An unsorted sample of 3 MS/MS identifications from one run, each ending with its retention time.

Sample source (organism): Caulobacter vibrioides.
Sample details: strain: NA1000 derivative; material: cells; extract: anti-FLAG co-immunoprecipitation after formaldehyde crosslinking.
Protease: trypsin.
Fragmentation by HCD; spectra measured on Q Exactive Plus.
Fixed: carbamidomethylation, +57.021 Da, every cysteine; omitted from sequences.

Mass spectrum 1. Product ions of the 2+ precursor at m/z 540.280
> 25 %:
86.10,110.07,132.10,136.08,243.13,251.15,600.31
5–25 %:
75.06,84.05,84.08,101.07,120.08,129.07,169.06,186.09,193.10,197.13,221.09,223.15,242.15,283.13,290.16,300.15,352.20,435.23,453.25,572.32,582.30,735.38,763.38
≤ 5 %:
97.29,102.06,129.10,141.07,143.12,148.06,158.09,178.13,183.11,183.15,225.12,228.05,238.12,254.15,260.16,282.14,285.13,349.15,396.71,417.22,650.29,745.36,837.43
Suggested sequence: HITTFYGQL 99%
Assigned peaks:
mz,ion
132.10,y1
260.16,y2
251.15,b2
352.20,b3
453.25,b4
600.31,b5
763.38,b6
242.15,y2-H2O
243.13,y2-NH3
300.15,y3-NH3
435.23,b4-H2O
582.30,b5-H2O
223.15,a2
572.32,a5
735.38,a6
158.09,internal GQ-CO
186.09,internal GQ
193.10,internal YG-CO
221.09,internal YG
349.15,internal YGQ
84.05,imm. Q-NH3
86.10,imm. L/I
101.07,imm. Q
110.07,imm. H
120.08,imm. F
136.08,imm. Y
Recorded at 43.5 min

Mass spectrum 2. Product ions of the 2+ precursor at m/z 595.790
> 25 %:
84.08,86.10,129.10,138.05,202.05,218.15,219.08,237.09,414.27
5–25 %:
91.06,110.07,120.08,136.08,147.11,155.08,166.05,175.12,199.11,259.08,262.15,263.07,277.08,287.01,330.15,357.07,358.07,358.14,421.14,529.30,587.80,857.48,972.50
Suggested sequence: AM[Oxidation]DSLQDPVAK 99%
Assigned peaks:
mz,ion
147.11,y1
218.15,y2
414.27,y4
529.30,y5
857.48,y8
972.50,y9
219.08,b2
421.14,b4
129.10,y1-H2O
155.08,b2-CH4SO
84.08,imm. K-NH3
86.10,imm. L/I
Recorded at 20.9 min

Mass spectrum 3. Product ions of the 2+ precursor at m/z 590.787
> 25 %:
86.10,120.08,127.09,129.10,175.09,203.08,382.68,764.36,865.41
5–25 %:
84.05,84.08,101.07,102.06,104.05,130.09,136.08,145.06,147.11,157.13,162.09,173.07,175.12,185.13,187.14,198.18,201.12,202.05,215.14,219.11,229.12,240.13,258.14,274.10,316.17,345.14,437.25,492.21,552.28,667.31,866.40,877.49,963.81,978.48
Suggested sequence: AMLTPDDYVR 99%
Assigned peaks:
mz,ion
175.12,y1
437.25,y3
552.28,y4
667.31,y5
764.36,y6
382.68,y6++
865.41,y7
978.48,y8
203.08,b2
316.17,b3
175.09,a2
187.14,internal LT-CO
215.14,internal LT
86.10,imm. L/I
104.05,imm. M
136.08,imm. Y
Recorded at 33.7 min